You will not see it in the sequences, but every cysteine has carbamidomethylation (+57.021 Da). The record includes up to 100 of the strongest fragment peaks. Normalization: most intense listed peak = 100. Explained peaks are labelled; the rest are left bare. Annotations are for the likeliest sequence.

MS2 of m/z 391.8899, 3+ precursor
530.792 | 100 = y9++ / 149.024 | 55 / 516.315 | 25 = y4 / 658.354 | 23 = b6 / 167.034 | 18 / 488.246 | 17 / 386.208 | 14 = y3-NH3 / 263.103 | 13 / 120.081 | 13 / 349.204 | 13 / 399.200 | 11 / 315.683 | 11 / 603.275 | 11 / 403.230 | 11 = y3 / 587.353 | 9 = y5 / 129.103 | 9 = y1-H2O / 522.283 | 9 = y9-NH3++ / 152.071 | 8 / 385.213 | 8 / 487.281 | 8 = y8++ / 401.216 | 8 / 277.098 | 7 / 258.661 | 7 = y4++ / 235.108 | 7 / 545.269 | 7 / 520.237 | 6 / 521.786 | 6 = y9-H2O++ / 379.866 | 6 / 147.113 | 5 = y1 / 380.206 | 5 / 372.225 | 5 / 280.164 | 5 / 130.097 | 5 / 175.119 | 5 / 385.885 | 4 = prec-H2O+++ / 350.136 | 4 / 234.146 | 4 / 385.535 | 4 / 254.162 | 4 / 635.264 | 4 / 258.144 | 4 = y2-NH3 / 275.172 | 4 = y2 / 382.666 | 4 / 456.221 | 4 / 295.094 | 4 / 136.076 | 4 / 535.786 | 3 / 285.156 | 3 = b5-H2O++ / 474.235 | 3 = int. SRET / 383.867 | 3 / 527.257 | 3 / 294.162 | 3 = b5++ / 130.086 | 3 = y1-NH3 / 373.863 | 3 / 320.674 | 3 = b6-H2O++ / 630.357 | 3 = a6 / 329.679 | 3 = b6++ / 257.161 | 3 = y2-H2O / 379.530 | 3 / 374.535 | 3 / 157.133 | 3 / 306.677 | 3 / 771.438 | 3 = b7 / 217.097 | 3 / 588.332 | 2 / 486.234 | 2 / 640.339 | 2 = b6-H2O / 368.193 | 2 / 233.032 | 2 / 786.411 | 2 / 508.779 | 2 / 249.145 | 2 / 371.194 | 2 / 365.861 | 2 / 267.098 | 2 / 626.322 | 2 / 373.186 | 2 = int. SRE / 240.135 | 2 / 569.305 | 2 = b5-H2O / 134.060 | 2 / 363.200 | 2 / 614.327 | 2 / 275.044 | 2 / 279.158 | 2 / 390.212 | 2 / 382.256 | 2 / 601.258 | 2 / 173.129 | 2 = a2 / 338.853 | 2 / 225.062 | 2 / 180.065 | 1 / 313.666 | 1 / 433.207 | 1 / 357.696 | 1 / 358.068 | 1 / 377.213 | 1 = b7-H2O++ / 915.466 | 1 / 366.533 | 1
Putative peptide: LSRETALQQK 0.99
PTMs: none
Chemical formula: C49H88N16O17
Theoretical neutral mass: 1172.6513 Da
Error: -2.9 ppm
Share of listed intensity explained: 44%
Observed mass: 1172.648 Da
Residues the ladder does not order: R3-T5

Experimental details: Organism: Homo sapiens. Proteins were cut into peptides with trypsin. The spectra were recorded with HCD fragmentation.